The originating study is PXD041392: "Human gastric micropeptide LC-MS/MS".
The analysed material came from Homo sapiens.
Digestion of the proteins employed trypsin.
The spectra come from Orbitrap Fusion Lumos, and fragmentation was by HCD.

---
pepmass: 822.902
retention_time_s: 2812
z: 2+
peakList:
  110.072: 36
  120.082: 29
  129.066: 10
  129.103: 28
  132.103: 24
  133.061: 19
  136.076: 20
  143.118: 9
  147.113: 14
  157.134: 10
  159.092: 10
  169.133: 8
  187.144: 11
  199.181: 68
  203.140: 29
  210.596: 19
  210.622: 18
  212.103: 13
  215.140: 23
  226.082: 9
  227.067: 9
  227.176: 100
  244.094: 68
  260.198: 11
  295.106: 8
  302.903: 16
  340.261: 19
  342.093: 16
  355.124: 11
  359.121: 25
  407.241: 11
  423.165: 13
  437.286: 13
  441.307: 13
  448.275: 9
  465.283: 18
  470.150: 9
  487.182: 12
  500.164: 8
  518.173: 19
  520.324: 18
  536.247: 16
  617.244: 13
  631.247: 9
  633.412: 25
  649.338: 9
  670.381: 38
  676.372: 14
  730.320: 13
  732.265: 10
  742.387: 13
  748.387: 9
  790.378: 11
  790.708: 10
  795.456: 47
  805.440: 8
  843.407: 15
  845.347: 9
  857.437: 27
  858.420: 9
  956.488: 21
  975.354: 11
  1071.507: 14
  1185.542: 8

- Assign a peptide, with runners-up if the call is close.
  IIITGDEDVDQDQAL, probability 0.99

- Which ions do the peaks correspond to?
  y1 (132.103), a2 (199.181), y2 (203.140), b2 (227.176), b3 (340.261), internal DQD (359.121), b4 (441.307), internal DQDQ (487.182), b8 (857.437), b9 (956.488)

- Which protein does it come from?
  Band 4.1-like protein 1 (EPB41L1, Q9H4G0), residues 828 to 842.

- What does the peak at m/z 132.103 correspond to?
  m/z 132.103 is assigned as y1, that is, the last residue (L), charge 1+.